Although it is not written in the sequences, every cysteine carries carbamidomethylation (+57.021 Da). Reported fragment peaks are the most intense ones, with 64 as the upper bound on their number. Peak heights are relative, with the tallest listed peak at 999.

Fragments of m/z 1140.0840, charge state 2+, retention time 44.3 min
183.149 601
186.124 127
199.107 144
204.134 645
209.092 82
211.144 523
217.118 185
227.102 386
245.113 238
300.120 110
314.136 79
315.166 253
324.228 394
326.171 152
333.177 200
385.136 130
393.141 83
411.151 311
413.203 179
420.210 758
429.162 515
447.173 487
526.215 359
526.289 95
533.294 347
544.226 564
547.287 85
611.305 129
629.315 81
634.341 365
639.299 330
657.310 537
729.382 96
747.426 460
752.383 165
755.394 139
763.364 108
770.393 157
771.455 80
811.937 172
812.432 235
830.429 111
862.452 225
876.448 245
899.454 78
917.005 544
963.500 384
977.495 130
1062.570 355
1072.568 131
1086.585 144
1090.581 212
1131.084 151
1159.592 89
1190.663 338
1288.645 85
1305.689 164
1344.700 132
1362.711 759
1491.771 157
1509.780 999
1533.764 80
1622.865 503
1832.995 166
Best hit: [Acetyl]-TTSDPIIFGDKVTDLTLSEGK - very likely
Modified residues: acetylation on the N-terminus; Monoisotopic mass: 2278.1580 Da; Explained intensity: 85%; Cleavages seen: 17 of 20; Protein match: Hypothetical lipoprotein (Fjoh_0405, A5FMX3); Protein positions: 76-96; Taxon: Flavobacterium johnsoniae
Peak assignments:
183.149 601 internal PI-CO
186.124 127 y2-H2O
199.107 144 ?
204.134 645 y2
209.092 82 ?
211.144 523 internal PI
217.118 185 a2
227.102 386 b2-H2O
245.113 238 b2
300.120 110 internal SDP
314.136 79 b3-H2O
315.166 253 y3-H2O
324.228 394 internal PII
326.171 152 internal DPI
333.177 200 y3
385.136 130 ?
393.141 83 ?
411.151 311 ?
413.203 179 internal SDPI
420.210 758 y4
429.162 515 b4-H2O
447.173 487 b4
526.215 359 b5-H2O
526.289 95 ?
533.294 347 y5
544.226 564 b5
547.287 85 ?
611.305 129 ?
629.315 81 a6
634.341 365 y6
639.299 330 b6-H2O
657.310 537 b6
729.382 96 ?
747.426 460 y7
752.383 165 b7-H2O
755.394 139 y14(2+)
763.364 108 ?
770.393 157 b7
771.455 80 ?
811.937 172 y15(2+)
812.432 235 y15(2+) 13C
830.429 111 ?
862.452 225 y8
876.448 245 ?
899.454 78 b8-H2O
917.005 544 y17(2+)
963.500 384 y9
977.495 130 ?
1062.570 355 y10
1072.568 131 ?
1086.585 144 ?
1090.581 212 ?
1131.084 151 precursor-H2O(2+)
1159.592 89 ?
1190.663 338 y11
1288.645 85 ?
1305.689 164 y12
1344.700 132 y13-H2O
1362.711 759 y13
1491.771 157 y14-H2O
1509.780 999 y14
1533.764 80 ?
1622.865 503 y15
1832.995 166 y17

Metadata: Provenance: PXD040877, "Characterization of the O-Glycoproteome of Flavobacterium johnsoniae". The material is from Flavobacterium johnsoniae UW101. Conditions of this sample: strain: UW101; extract: SDS-PAGE gel bands, trypsin digest. The digestion used trypsin. The spectra were recorded on Orbitrap Fusion Lumos.